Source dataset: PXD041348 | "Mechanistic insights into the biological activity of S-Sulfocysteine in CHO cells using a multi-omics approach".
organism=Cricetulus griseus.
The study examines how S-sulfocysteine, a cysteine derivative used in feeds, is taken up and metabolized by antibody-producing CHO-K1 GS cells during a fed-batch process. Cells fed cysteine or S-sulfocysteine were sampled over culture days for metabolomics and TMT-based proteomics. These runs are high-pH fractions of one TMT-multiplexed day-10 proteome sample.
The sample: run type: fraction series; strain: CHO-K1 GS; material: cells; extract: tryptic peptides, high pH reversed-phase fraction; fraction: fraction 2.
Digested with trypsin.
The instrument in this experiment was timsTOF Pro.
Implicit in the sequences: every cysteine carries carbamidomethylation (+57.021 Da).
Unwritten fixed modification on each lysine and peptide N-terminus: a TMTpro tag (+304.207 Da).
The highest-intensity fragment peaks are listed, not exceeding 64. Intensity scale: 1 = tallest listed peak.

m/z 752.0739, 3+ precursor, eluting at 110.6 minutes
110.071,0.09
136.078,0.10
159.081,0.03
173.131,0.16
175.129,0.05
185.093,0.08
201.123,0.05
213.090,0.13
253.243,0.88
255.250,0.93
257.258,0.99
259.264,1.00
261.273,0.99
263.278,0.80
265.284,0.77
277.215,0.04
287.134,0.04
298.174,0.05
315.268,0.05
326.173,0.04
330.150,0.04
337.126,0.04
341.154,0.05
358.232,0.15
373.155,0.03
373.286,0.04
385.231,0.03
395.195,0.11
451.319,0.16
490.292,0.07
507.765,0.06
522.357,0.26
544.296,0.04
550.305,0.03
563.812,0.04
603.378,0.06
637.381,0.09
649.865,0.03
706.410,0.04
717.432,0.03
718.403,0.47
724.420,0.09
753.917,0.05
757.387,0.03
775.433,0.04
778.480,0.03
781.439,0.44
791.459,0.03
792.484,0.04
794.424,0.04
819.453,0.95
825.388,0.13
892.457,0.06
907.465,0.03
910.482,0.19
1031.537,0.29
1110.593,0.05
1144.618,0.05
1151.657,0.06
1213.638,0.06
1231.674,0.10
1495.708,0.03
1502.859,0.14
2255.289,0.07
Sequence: ANLDTPDISIEGSDAK
How sure: 99%
Calculated mass: 2253.1986 Da | Error: +0.6 ppm | Bonds covered: 12 of 15 | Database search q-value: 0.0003 | Order not shown by the fragments: A1-N2, P6-D7, S9-I10
Annotated peaks:
  326.173 int PDI
  451.319 y1
  490.292 b2
  522.357 y2
  603.378 b3
  637.381 y3
  706.410 y4-H2O
  718.403 b4
  724.420 y4
  781.439 y5
  791.459 a5
  819.453 b5
  892.457 y6-H2O
  910.482 y6
  1031.537 b7
  1110.593 y8
  1144.618 b8
  1213.638 b9-H2O